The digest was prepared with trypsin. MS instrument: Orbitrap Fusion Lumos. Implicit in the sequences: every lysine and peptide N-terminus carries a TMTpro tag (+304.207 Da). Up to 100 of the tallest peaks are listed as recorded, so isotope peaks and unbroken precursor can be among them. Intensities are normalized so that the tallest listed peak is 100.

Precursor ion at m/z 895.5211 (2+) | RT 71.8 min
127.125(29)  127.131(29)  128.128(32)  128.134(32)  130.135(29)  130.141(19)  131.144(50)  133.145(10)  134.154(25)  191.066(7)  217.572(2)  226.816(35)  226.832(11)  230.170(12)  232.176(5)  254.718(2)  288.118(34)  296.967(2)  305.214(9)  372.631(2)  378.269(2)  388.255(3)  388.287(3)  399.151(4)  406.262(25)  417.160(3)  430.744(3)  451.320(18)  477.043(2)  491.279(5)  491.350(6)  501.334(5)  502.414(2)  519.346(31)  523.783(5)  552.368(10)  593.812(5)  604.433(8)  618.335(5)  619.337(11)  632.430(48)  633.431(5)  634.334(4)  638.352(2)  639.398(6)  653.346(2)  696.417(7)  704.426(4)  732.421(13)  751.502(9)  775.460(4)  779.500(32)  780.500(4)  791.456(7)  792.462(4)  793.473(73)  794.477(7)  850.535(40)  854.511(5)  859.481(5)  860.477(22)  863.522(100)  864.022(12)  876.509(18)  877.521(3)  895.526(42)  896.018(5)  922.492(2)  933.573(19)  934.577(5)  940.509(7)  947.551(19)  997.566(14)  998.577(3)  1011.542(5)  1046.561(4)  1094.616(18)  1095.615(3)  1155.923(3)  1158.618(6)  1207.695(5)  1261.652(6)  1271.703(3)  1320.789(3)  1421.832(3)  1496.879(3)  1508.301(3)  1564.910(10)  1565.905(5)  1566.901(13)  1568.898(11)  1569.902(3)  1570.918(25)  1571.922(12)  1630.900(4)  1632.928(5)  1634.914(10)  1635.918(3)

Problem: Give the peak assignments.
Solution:
451.320: y1 +K
552.368: y2 +T
639.398: y3 +S
696.417: y4 +G
793.473: y5 +P
940.509: y6 +M(ox)
1011.542: y7 +A
1158.618: y8 +F
1271.703: y9 +I
406.262: b1 +T
519.346: b2 +L
632.430: b3 +I
779.500: b4 +F
850.535: b5 +A
997.566: b6 +M(ox)
1094.616: b7 +P
775.460: y5-H2O
876.509: y6-CH4SO
922.492: y6-H2O
947.551: y7-CH4SO
1207.695: y9-CH4SO
1320.789: y10-CH4SO
501.334: b2-H2O
933.573: b6-CH4SO
378.269: a1
491.350: a2
604.433: a3
751.502: a4
863.522: prec-CH4SO++
895.526: prec++
305.214: whole tag
127.125: reporter ion
127.131: reporter ion
128.128: reporter ion
128.134: reporter ion
130.135: reporter ion
130.141: reporter ion
131.144: reporter ion
133.145: reporter ion
134.154: reporter ion
633.431: b3 13C
780.500: b4 13C
794.477: y5 13C
864.022: prec-CH4SO++ 13C
934.577: b6-CH4SO 13C
998.577: b6 13C
1095.615: b7 13C

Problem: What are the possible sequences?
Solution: TLIFAM(ox)PGSTK
ID confidence: very strong
Close rivals: none found

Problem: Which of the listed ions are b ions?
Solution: b1, b2, b3, b4, b5, b6 and b7.